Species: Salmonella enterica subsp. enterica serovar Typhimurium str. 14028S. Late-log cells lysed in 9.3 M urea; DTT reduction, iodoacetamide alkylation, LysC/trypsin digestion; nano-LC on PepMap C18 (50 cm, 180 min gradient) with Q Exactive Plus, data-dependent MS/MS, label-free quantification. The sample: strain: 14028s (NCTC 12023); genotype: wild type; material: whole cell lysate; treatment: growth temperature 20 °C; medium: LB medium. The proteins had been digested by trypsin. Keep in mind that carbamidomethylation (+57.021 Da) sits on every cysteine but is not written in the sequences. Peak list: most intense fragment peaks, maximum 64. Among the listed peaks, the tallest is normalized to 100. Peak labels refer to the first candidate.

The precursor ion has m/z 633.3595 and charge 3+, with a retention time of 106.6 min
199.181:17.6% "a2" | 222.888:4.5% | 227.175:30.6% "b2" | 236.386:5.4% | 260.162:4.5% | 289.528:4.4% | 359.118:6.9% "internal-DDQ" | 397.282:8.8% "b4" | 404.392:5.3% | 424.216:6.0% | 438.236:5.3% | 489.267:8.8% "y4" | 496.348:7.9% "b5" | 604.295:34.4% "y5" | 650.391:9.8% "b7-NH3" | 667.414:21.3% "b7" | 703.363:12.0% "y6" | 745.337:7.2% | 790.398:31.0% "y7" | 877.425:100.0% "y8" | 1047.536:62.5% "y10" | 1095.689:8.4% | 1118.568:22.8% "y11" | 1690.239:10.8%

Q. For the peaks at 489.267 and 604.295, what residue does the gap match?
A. For a gap of 115.028, the match is aspartate (D), with residue mass 115.027.

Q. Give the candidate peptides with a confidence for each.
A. ILVAVGNIAGISSVDDQVK (0.99)

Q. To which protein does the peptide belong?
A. Potassium binding protein Kbp (ygaU, A0A0F6B5J6, Salmonella typhimurium), residues 70 to 88; it is shared, with other genes numbering 5.

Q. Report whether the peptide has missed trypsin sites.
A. None were missed.

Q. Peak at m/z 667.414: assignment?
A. m/z 667.414: b7, the first 7 residues (ILVAVGN), charge 1+.